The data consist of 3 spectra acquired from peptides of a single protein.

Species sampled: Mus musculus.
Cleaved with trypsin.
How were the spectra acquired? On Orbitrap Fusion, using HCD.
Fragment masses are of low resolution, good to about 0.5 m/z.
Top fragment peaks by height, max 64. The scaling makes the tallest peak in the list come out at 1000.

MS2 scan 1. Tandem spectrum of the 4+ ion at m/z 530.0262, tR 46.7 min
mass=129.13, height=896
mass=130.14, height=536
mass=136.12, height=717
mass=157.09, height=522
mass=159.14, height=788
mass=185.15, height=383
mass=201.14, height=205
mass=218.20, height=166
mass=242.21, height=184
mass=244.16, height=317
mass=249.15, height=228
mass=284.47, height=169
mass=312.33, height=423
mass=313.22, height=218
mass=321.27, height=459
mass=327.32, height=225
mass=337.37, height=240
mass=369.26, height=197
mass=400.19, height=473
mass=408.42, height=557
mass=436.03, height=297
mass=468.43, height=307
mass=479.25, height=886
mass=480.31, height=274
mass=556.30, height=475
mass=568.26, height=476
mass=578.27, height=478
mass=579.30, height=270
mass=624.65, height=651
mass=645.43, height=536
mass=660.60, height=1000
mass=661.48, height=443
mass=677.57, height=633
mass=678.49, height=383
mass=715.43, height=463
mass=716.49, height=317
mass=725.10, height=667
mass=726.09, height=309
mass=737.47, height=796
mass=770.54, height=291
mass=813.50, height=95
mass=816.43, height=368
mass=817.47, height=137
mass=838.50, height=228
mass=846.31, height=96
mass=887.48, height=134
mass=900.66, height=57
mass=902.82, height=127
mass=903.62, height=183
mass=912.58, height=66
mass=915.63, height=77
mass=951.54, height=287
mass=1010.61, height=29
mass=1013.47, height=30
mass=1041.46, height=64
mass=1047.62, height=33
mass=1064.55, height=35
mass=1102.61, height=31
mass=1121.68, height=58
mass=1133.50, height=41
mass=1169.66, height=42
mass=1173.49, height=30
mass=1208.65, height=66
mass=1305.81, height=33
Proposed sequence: ALKDQLEAERQAWVASCAK (99%)
Peak assignments: 129.13 -> y_1-H2O; 157.09 -> a_2 or b_3^2; 159.14 -> imm W; 185.15 -> b_2; 201.14 -> y_2-NH3; 218.20 -> y_2; 321.27 -> y_3; 479.25 -> y_5; 480.31 -> y_5 M+1; 556.30 -> b_5; 578.27 -> y_6; 624.65 -> y_11^2; 660.60 -> y_12^2; 677.57 -> b_12^2; 725.10 -> y_13^2; 770.54 -> b_13^2; 902.82 -> y_16^2; 1102.61 -> y_10-NH3

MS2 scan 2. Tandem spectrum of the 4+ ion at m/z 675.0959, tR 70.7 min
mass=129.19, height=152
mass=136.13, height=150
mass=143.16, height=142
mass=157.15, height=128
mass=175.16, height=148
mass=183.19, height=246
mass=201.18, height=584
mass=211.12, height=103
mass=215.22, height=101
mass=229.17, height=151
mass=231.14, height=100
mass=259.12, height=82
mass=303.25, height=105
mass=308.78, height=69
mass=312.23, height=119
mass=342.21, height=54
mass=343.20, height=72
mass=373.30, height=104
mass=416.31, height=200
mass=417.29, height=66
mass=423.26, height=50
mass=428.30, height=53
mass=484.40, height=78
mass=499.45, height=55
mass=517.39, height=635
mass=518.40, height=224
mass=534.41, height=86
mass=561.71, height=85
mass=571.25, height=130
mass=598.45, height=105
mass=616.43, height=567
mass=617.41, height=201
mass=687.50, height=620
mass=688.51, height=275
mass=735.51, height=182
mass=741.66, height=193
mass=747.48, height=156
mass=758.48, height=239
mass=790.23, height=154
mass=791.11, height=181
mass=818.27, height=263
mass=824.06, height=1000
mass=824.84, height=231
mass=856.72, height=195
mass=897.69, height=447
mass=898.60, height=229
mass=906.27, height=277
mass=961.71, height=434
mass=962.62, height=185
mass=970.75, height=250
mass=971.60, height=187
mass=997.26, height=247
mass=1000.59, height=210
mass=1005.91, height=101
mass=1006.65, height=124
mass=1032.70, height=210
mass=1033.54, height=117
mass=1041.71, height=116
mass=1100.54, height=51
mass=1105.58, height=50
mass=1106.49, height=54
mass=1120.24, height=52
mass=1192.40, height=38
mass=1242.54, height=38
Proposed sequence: EVTEEEAERFIHQVNQAAVTIQR (99%)
Peak assignments: 157.15 -> y_1-H2O; 175.16 -> y_1; 201.18 -> a_2; 211.12 -> b_2-H2O; 229.17 -> b_2; 303.25 -> y_2; 308.78 -> y_5^2; 312.23 -> b_3-H2O; 416.31 -> y_3; 417.29 -> y_3 M+1; 499.45 -> y_4-H2O; 517.39 -> y_4; 518.40 -> y_4 M+1; 598.45 -> y_5-H2O; 616.43 -> y_5; 617.41 -> y_5 M+1; 687.50 -> y_6; 688.51 -> y_6 M+1; 758.48 -> y_7; 791.11 -> b_13-H2O^2; 824.06 -> y_21^3; 897.69 -> b_15-H2O^2; 961.71 -> b_16-H2O^2; 970.75 -> b_16^2; 997.26 -> b_17-H2O^2; 1000.59 -> y_9; 1005.91 -> b_17^2; 1032.70 -> b_18-H2O^2; 1041.71 -> b_18^2; 1120.24 -> y_19^2

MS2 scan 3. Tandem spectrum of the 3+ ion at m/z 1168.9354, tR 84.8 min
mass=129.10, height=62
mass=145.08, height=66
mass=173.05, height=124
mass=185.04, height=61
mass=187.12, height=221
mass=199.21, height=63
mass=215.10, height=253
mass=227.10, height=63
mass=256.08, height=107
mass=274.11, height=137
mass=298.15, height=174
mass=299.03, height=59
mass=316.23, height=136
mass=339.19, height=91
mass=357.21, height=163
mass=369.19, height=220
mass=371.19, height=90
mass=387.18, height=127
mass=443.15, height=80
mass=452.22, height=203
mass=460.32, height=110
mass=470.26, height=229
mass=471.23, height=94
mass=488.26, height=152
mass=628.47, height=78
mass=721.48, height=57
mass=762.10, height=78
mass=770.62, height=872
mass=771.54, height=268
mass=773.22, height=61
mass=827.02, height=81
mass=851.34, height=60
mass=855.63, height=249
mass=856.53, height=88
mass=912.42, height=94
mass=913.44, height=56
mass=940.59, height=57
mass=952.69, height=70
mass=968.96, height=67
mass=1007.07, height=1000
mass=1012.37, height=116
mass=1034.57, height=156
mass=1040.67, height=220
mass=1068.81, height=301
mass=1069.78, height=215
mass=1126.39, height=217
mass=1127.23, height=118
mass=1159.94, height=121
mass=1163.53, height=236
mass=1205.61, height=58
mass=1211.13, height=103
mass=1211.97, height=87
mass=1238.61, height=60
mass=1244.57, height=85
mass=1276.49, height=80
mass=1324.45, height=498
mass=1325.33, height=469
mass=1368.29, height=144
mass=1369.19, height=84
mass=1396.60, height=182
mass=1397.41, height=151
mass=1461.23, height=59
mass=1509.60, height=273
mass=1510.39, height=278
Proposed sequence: TITATPEGSPEAVDLSLIGLPPPMSQRPGSASATR (99%)
Peak assignments: 187.12 -> a_2; 215.10 -> b_2; 298.15 -> b_3-H2O; 316.23 -> b_3; 369.19 -> b_4-H2O; 387.18 -> b_4; 460.32 -> a_5; 470.26 -> b_5-H2O; 471.23 -> b_5-H2O M+1; 488.26 -> b_5; 770.62 -> y_15^2; 827.02 -> y_16^2; 855.63 -> y_17^2; 912.42 -> y_27^3 or y_18^2; 1012.37 -> y_20^2 or y_10-H2O; 1068.81 -> y_21^2; 1126.39 -> y_22^2; 1211.13 -> y_24^2; 1238.61 -> b_25^2; 1324.45 -> y_26^2; 1396.60 -> y_28^2; 1461.23 -> y_29^2; 1509.60 -> y_30^2

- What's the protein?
  Centrosomal protein of 131 kDa (Cep131, Q62036).

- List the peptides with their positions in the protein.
  TITATPEGSPEAVDLSLIGLPPPMSQRPGSASATR (6-40), EVTEEEAERFIHQVNQAAVTIQR (249-271), ALKDQLEAERQAWVASCAK (834-852).

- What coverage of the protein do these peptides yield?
  The sequence coverage is 77 of 1060 residues, equal to 7%.